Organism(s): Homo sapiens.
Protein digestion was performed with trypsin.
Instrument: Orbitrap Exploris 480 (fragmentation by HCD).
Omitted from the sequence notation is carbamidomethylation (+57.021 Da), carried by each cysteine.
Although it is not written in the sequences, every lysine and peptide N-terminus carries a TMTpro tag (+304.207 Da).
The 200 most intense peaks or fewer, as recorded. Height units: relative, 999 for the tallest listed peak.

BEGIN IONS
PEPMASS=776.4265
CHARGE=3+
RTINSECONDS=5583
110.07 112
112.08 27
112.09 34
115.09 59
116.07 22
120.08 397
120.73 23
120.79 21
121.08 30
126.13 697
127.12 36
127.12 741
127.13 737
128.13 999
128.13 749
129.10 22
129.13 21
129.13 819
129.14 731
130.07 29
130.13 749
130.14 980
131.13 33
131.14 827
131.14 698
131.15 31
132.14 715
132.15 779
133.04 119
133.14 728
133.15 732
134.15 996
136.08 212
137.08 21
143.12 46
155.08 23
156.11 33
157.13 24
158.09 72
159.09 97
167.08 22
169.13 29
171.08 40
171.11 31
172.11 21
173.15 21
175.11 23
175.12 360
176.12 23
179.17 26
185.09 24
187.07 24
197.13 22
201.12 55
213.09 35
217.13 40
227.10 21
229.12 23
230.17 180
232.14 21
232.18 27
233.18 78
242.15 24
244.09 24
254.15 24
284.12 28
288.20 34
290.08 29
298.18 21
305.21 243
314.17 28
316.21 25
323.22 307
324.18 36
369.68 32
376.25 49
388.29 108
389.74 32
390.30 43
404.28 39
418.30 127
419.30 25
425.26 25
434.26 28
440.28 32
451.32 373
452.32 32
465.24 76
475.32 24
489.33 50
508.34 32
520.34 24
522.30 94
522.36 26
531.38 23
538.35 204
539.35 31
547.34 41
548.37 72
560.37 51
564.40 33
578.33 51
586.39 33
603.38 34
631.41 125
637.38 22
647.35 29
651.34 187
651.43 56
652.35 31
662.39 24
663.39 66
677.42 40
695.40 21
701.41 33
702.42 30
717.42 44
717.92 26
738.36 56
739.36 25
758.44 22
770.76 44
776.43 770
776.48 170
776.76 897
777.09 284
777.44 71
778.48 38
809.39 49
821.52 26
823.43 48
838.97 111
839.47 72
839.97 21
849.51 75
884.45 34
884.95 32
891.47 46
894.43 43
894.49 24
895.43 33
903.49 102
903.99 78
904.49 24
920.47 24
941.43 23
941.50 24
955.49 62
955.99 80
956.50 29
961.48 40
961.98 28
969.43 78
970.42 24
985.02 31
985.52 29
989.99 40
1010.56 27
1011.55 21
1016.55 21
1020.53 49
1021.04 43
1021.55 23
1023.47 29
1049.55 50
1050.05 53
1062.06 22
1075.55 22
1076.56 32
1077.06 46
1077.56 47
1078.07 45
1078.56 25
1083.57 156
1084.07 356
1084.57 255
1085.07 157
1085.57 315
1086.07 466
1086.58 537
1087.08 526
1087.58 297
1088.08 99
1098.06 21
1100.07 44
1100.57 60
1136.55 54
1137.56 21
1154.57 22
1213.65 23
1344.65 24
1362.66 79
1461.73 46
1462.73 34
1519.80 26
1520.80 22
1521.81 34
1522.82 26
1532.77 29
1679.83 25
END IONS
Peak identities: 175.12 -> y1+ +R, 288.20 -> y2+ +L, 522.30 -> y4+ +YA, 651.34 -> y5+ +E, 894.43 -> y7+ +QD, 1023.47 -> y8+ +E, 1136.55 -> y9+ +L, 884.45 -> y15++, 955.49 -> y17++ +AA, 418.30 -> b1+ +L, 489.33 -> b2+ +A, 560.37 -> b3+ +A, 631.41 -> b4+ +A, 778.48 -> b5+ +F, 849.51 -> b6+ +A, 717.42 -> b11++, 838.97 -> b13++ +QD, 903.49 -> b14++ +E, 985.02 -> b15++ +Y, 1020.53 -> b16++ +A, 158.09 -> y1-NH3+, 1362.66 -> y11-NH3+, 1461.73 -> y12-NH3+, 1532.77 -> y13-NH3+, 1679.83 -> y14-NH3+, 390.30 -> a1+, 821.52 -> a6+, 776.43 -> prec+++, 112.09 -> imm. R-NH3, 120.08 -> imm. F, 136.08 -> imm. Y, 305.21 -> intact tag, 126.13 -> reporter ion, 127.12 -> reporter ion, 127.12 -> reporter ion, 127.13 -> reporter ion, 128.13 -> reporter ion, 128.13 -> reporter ion, 129.13 -> reporter ion, 129.13 -> reporter ion, 129.14 -> reporter ion, 130.13 -> reporter ion, 130.14 -> reporter ion, 131.13 -> reporter ion, 131.14 -> reporter ion, 131.14 -> reporter ion, 131.15 -> reporter ion, 132.14 -> reporter ion, 132.15 -> reporter ion, 133.14 -> reporter ion, 133.15 -> reporter ion, 134.15 -> reporter ion, 121.08 -> imm. F 13C, 137.08 -> imm. Y 13C, 176.12 -> y1+ 13C, 419.30 -> b1+ 13C, 652.35 -> y5+ 13C, 717.92 -> b11++ 13C, 776.76 -> prec+++ 13C, 777.09 -> prec+++ 13C2, 839.47 -> b13++ 13C, 839.97 -> b13++ 13C2, 884.95 -> y15++ 13C, 895.43 -> y7+ 13C, 903.99 -> b14++ 13C, 904.49 -> b14++ 13C2, 955.99 -> y17++ 13C, 956.50 -> y17++ 13C2, 985.52 -> b15++ 13C, 1021.04 -> b16++ 13C, 1021.55 -> b16++ 13C2, 1137.56 -> y9+ 13C, 1462.73 -> y12-NH3+ 13C
First choice: LAAAFAVSRLEQDEYALR [99%]
Mods: only the fixed ones
Molecular formula: C98[13C]7H168N26[15N]2O31
Theoretical neutral mass: 2326.2606 Da
Precursor mass error: -1.3 ppm
Matched intensity: 68%
Cleavages seen: 14 of 17
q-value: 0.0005
Source protein: Trifunctional enzyme subunit beta, mitochondrial (HADHB, P55084)
Protein's organism: Homo sapiens
Precursor neutral mass: 2326.258 Da